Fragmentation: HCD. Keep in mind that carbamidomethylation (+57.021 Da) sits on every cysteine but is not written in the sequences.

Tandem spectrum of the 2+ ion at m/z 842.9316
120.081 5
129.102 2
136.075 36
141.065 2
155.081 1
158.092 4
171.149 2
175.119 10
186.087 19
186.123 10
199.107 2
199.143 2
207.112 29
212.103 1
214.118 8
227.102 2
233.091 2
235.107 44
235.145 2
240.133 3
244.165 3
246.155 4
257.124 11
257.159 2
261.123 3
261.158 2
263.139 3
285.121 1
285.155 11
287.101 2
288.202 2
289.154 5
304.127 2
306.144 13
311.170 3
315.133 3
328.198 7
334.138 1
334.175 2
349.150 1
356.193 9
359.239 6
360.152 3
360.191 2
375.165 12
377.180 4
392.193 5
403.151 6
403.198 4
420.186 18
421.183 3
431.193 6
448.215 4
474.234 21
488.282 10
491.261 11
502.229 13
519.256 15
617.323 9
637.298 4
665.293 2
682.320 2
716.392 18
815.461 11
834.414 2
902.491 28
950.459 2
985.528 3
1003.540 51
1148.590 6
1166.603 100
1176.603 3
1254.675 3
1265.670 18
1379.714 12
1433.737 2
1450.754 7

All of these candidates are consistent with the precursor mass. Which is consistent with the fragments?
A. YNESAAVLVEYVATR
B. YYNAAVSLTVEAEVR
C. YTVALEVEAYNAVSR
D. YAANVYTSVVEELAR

Option D, YAANVYTSVVEELAR.

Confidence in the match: very high, 99%
Interpreted peaks:
1166.603 → y10
1003.540 → y9
235.107 → b2
136.075 → imm(Y)
207.112 → a2
902.491 → y8
186.087 → internal-AN
716.392 → y6
420.186 → b4
1265.670 → y11
519.256 → b5
306.144 → b3
502.229 → b5-NH3
1379.714 → y12
285.155 → internal-ANV
257.124 → internal-AAN
815.461 → y7
491.261 → a5
175.119 → y1
186.123 → internal-NV-CO
488.282 → y4
356.193 → internal-AANV
617.323 → y5
214.118 → internal-NV
1450.754 → y13
359.239 → y3
1148.590 → y10-H2O
392.193 → a4
377.180 → internal-NVY
448.215 → internal-ANVY
246.155 → y2
158.092 → y1-NH3
263.139 → internal-VY
985.528 → y9-H2O
1433.737 → y13-NH3
235.145 → internal-VY-CO
665.293 → b6-NH3
682.320 → b6
199.143 → internal-VV
834.414 → prec-NH3^2
171.149 → internal-VV-CO